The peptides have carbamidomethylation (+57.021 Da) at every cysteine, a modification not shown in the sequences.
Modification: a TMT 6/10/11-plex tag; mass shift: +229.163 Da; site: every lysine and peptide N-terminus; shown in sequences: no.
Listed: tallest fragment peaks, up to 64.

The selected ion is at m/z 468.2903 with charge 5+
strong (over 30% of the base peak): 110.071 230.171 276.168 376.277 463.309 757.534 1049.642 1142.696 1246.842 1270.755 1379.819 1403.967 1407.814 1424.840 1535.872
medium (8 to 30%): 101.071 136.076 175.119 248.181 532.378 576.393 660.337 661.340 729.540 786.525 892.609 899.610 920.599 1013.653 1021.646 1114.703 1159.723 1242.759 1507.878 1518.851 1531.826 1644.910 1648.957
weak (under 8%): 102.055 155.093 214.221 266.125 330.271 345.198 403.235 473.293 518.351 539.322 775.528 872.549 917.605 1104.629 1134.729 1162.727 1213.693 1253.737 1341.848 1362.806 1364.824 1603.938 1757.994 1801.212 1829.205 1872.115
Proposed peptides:
- AQKLNEQHQLILSK - 99%
PTMs: only the fixed ones
Molecular formula: C96[13C]12H184N25[15N]3O28
Matched intensity: 53%
Bond coverage: 11 of 13
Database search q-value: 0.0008
From protein: Stromal membrane-associated protein 1 (SMAP1, Q8IYB5)
Fragment matches:
m/z 101.071: immonium Q
m/z 102.055: immonium E
m/z 110.071: immonium H
m/z 230.171: whole tag
m/z 266.125: QH internal
m/z 376.277: y1
m/z 463.309: y2
m/z 576.393: y3
m/z 786.525: b3
m/z 899.610: b4
m/z 1013.653: b5
m/z 1114.703: a6
m/z 1142.696: b6
m/z 1242.759: a7
m/z 1253.737: b7-NH3
m/z 1270.755: b7
m/z 1379.819: a8
m/z 1407.814: b8
m/z 1507.878: a9
m/z 1518.851: b9-NH3
m/z 1535.872: b9
m/z 1648.957: b10

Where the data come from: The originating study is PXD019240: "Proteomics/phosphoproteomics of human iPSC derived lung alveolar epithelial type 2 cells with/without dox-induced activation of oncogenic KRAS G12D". Sample organism: Homo sapiens. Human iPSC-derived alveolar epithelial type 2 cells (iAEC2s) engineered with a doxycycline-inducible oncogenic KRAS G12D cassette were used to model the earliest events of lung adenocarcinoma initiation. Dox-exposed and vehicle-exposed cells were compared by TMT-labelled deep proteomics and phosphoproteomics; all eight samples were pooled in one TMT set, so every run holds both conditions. Recorded for this sample: strain: iPSC line with NKX2-1 GFP and SFTPC tdTomato reporters; material: iPSC-derived alveolar epithelial type 2 cells; genotype: doxycycline-inducible KRAS G12D in AAVS1; extract: whole proteome; tmt mix: doxycycline vs vehicle. Digestion protease: trypsin. Analysis was carried out on Q Exactive HF-X. Note that fragments of known charge are reported as if singly charged.